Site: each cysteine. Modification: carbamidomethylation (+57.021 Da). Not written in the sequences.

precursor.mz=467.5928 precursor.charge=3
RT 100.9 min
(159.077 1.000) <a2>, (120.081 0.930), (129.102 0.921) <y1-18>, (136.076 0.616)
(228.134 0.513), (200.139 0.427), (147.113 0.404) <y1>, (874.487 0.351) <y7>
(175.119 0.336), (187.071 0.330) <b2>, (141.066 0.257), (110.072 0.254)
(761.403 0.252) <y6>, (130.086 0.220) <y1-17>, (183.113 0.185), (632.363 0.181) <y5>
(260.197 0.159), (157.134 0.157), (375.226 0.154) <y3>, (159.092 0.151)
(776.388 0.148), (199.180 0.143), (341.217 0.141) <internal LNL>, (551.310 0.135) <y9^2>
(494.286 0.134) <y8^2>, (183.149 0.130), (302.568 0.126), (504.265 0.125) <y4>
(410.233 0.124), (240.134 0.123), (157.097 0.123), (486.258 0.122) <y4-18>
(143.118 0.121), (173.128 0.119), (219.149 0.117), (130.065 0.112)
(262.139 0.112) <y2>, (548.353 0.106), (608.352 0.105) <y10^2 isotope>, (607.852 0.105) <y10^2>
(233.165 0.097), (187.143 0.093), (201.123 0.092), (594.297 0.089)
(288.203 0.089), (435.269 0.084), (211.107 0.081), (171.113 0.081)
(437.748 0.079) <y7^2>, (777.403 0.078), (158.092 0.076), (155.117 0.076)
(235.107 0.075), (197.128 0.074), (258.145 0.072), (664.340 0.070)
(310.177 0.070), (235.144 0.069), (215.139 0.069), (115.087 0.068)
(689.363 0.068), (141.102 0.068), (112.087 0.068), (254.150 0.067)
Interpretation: DALNLLEKELDK
Match confidence: 99%
Competing matches: none close
PTMs: none
Molecular formula: C61H105N15O22
Monoisotopic mass: 1399.7559 Da
Precursor error: +0.5 ppm
Intensity explained: 40%
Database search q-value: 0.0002
Protein: UTP--glucose-1-phosphate uridylyltransferase (GEV33_005925, A0A8J6HMT9)
Position in protein: 28-39
Residues whose order the peaks leave open: D1-A2

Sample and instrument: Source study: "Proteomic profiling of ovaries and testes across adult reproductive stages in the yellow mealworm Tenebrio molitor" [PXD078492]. In terms of species, the sample is from Tenebrio molitor. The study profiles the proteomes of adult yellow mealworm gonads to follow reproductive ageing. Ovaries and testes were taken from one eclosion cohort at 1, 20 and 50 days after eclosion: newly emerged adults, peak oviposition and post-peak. Conditions of this sample: material: ovary; time: 1 days post-eclosion. The digestion used trypsin. Run on Q Exactive HF, fragmented with HCD.